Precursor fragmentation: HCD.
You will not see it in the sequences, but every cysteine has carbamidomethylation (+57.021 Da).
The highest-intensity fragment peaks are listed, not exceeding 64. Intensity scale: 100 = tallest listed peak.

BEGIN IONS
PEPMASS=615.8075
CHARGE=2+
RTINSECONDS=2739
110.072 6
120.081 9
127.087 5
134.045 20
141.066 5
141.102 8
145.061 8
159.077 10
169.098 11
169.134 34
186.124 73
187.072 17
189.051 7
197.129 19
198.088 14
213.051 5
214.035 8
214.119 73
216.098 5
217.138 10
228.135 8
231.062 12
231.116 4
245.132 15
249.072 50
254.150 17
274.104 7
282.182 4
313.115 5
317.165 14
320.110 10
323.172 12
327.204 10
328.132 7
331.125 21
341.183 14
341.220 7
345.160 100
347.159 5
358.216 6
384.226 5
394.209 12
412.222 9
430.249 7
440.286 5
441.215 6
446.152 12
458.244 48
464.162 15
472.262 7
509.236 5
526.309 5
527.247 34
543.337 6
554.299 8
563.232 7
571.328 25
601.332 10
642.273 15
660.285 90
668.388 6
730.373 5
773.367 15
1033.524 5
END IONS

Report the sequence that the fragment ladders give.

With a charge of 2+, the precursor at m/z 615.8075 amounts to 1229.600 Da as a neutral molecule.

We read the y series from the C-terminus, starting from water plus a proton (19.018):
y1 134.045: +115.027 = D
y2 249.072: +115.027 = D
y3 320.110: +71.038 = A
y5 464.162: +144.052 = a gap consistent with G + S
y6 563.232: +99.070 = V
y7 660.285: +97.053 = P
y8 773.367: +113.082 = L/I
Remaining mass between the last y ion and MH+: 457.24 = a gap that this step does not resolve

The b series is read from the N-terminus and starts from a proton (1.007):
b2 214.119: +213.112 = a gap consistent with G + R, or N + V
b3 345.160: +131.041 = M
b4 458.244: +113.084 = L/I
b5 571.328: +113.084 = L/I
b6 668.388: +97.060 = P

What the steps support is <gap 213.112>MLLPV<gap 144.052>ADD; they leave the rest open. L = Leu or Ile.

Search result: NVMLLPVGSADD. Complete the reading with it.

Gap 213.112 -> NV (213.111)
Gap 144.052 -> GS (144.053)
Total: 1229.596 Da calculated, 1229.600 Da from the precursor.

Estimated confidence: 99%
Peak labels:
- 134.05: y1
- 141.07: internal SA-H2O
- 145.06: internal GS
- 159.08: internal SA
- 169.13: internal PV-CO
- 186.12: a2
- 187.07: internal AD
- 197.13: internal PV
- 198.09: internal GSA-H2O
- 214.12: b2
- 216.10: internal GSA
- 217.14: internal ML-CO
- 231.06: y2-H2O
- 231.12: internal VM
- 245.13: internal ML
- 249.07: y2
- 254.15: internal PVG
- 274.10: internal SAD
- 317.17: a3
- 320.11: y3
- 328.13: b3-NH3
- 331.13: internal GSAD
- 341.18: internal PVGS
- 345.16: b3
- 358.22: internal MLL
- 412.22: internal PVGSA
- 430.25: a4
- 441.22: b4-NH3
- 446.15: y5-H2O
- 458.24: b4
- 464.16: y5
- 527.25: internal PVGSAD
- 543.34: a5
- 554.30: b5-NH3
- 563.23: y6
- 571.33: b5
- 642.27: y7-H2O
- 660.29: y7
- 668.39: b6
- 773.37: y8